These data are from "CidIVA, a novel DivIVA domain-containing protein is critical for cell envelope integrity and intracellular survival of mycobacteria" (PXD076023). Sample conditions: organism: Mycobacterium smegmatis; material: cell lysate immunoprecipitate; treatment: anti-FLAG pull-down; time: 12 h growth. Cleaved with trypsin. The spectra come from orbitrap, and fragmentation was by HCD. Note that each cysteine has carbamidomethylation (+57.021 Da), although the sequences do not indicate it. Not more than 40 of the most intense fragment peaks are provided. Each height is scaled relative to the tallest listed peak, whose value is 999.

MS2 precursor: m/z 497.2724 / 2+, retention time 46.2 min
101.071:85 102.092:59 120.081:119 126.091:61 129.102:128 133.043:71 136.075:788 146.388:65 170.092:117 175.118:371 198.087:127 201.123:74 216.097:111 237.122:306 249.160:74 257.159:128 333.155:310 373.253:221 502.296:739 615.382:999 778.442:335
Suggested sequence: GGTYLEVVR, 99%
PTMs: none
Calculated mass: 992.5291 Da
Matched intensity: 72%
Backbone bonds with an ion: 5 of 8
Observed mass: 992.530 Da
What each peak is: Imm-Y at 136.08 | y1 at 175.12 | b3-H2O at 198.09 | b3 at 216.10 | y2-NH3 at 257.16 | y3 at 373.25 | y4 at 502.30 | y5 at 615.38 | y6 at 778.44